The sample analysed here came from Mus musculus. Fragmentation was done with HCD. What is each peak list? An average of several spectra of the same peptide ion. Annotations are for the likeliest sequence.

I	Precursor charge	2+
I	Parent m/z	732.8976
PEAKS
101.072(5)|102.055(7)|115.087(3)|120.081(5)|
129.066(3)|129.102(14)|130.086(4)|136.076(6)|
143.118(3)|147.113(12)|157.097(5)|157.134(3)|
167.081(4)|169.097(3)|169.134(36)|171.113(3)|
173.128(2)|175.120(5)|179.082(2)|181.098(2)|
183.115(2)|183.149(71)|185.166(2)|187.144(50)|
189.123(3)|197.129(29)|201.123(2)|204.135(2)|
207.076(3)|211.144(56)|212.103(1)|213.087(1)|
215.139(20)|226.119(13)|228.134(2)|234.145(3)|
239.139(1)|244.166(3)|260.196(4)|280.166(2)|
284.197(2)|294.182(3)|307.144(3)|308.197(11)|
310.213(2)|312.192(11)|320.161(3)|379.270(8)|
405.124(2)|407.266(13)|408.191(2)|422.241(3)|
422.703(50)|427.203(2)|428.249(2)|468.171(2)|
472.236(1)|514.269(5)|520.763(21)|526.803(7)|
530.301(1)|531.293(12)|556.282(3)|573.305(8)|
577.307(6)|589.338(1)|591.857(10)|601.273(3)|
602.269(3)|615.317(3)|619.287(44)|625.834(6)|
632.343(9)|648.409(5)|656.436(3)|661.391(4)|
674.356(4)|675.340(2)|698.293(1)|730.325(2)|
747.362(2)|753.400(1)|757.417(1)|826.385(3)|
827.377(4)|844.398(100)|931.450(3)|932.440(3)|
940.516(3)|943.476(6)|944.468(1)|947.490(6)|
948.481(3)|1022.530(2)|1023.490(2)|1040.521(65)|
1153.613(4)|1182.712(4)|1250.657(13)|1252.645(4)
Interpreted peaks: 101.072 -> imm(Q) | 129.102 -> y1-H2O | 130.086 -> y1-NH3 | 147.113 -> y1 | 183.149 -> IP-CO internal | 187.144 -> a2 | 197.129 -> b2-H2O | 211.144 -> IP internal | 212.103 -> PN internal | 215.139 -> b2 | 226.119 -> PQ internal | 284.197 -> a3 | 294.182 -> b3-H2O | 307.144 -> y2 | 308.197 -> PLP internal | 310.213 -> LPV internal | 312.192 -> b3 | 407.266 -> b4-H2O | 408.191 -> y3 | 422.241 -> PVPQ internal | 422.703 -> y7(2+) | 472.236 -> y8(2+) | 520.763 -> y9(2+) | 577.307 -> y10(2+) | 601.273 -> y5-H2O | 619.287 -> y5 | 625.834 -> y11(2+) | 698.293 -> PQPNTC(+57.02) internal | 730.325 -> y6-NH3 | 826.385 -> y7-H2O | 827.377 -> y7-NH3 | 844.398 -> y7 | 943.476 -> y8 | 944.468 -> y8+i | 1023.490 -> y9-NH3 | 1040.521 -> y9 | 1153.613 -> y10 | 1250.657 -> y11
Best candidate: TIPLPVPQPNTC(+57.02)K
Match confidence: 0.99
Mods: carbamidomethylation on C12
Molecular formula: C65H109N17O19S
Intensity explained: 72%
Protein's organism: Mus musculus
Stretches of unproven order: T1-I2, P7-Q8, P9-N10